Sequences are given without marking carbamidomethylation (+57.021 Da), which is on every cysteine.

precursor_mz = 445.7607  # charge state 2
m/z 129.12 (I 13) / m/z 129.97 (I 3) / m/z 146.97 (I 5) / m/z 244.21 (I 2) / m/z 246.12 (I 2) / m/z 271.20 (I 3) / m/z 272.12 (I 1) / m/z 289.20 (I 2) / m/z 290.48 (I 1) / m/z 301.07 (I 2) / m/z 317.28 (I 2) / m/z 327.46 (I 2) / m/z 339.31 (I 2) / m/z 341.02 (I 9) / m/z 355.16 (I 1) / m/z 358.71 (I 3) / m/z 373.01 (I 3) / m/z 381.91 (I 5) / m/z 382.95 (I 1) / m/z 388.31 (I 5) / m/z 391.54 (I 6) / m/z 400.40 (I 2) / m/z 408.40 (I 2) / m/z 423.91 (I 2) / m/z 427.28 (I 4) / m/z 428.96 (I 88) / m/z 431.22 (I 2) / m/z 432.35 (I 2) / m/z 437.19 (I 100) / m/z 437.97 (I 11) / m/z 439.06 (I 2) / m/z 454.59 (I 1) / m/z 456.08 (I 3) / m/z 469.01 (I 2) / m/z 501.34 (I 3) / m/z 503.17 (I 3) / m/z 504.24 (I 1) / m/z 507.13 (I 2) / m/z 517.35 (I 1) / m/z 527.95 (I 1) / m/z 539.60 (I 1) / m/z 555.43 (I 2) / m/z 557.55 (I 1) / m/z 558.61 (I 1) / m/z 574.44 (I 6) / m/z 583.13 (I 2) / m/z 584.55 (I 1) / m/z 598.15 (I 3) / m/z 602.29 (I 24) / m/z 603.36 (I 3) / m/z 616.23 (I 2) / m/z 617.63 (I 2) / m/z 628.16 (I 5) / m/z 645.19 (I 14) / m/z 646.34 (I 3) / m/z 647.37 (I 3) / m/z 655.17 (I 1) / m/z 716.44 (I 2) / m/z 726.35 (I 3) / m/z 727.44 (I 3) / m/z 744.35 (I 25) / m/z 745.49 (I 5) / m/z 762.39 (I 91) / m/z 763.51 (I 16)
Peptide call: KCTIAAVK (prob. 99%)
Theoretical neutral mass: 889.5055 Da | Precursor mass error: +1.5 ppm | Matched intensity: 62% | Cleavages seen: 7 of 7 | Source protein: Aldehyde-alcohol dehydrogenase (adhE, A0A136WFY6) | Location: 160-167 | Species: Anaerotignum neopropionicum
Peak identities:
| m/z | ion |
|---|---|
| 129.12 | y1-18 |
| 146.97 | y1 |
| 246.12 | y2 |
| 271.20 | b2-18 |
| 289.20 | b2 |
| 317.28 | y3 |
| 388.31 | y4 |
| 437.19 | precursor-18(2+) |
| 501.34 | y5 |
| 503.17 | b4 |
| 574.44 | b5 |
| 602.29 | y6 |
| 603.36 | y6+i |
| 645.19 | b6 |
| 646.34 | b6+i |
| 726.35 | b7-18 |
| 727.44 | b7-17 |
| 744.35 | b7 |
| 762.39 | y7 |
| 763.51 | y7+i |

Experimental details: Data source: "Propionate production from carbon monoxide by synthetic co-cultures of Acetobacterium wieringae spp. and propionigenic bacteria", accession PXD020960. Species listed for the study: Acetobacterium wieringae and Anaerotignum neopropionicum DSM 3847. The study asks how a synthetic co-culture of the carboxydotrophic acetogen Acetobacterium wieringae strain JM and the propionigenic Anaerotignum neopropionicum converts carbon monoxide into propionate. Co-cultures grown on CO with acetate were sampled for proteomics at the acetogenic phase (day 4) and at later propionigenic phases (days 11 and 15); gel lanes were cut into slices and measured separately. Sample details: strain: Acetobacterium wieringae strain JM + Anaerotignum neopropionicum DSM 3847; material: cell pellet; treatment: carbon monoxide with 20 mM acetate; medium: basal medium with 1 mM formate, 0.1 g/L yeast extract, 20 mM acetate, CO/N2/CO2 (50:30:20) headspace; time: day 15; extract: SDS lysate, in-gel trypsin digest; fraction: gel slice 1. Protease used: trypsin. The peptide ions were fragmented by CID; the mass spectrometer was LTQ Orbitrap. Low-resolution MS/MS; allow 0.5 m/z on fragment masses.